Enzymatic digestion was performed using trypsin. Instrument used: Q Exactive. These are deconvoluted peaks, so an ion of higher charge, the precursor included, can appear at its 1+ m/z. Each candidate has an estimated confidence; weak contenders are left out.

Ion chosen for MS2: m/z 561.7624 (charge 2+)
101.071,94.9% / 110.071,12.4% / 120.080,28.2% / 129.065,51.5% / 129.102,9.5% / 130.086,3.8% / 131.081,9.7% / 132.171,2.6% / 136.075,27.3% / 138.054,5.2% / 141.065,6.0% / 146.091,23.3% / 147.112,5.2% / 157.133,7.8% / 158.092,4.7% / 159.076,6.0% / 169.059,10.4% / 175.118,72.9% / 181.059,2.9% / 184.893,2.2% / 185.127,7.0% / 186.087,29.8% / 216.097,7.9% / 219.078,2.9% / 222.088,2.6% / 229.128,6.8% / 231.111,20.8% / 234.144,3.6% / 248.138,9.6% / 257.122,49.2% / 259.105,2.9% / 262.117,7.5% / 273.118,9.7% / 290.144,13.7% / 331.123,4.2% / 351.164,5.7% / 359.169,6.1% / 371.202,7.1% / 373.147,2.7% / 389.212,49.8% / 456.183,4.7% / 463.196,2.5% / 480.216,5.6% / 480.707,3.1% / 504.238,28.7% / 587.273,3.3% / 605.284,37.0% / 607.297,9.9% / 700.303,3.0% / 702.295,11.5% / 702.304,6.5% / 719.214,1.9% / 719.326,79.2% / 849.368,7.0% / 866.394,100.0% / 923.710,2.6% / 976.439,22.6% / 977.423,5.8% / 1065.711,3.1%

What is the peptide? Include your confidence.
- AGQFNTDVDR 0.99

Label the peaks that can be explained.
101.071 = a2, 120.080 = immonium F, 129.065 = b2, 158.092 = y1-NH3, 175.118 = y1, 186.087 = internal GQ, 216.097 = internal NT, 229.128 = a3, 257.122 = b3, 262.117 = internal FN, 273.118 = y2-NH3, 290.144 = y2, 331.123 = internal NTD, 351.164 = y6-H2O^2+, 371.202 = y3-H2O, 389.212 = y3, 504.238 = y4, 587.273 = y5-H2O, 605.284 = y5, 702.304 = y6-NH3, 719.326 = y6, 849.368 = y7-NH3, 866.394 = y7, 976.439 = y8-H2O, 977.423 = y8-NH3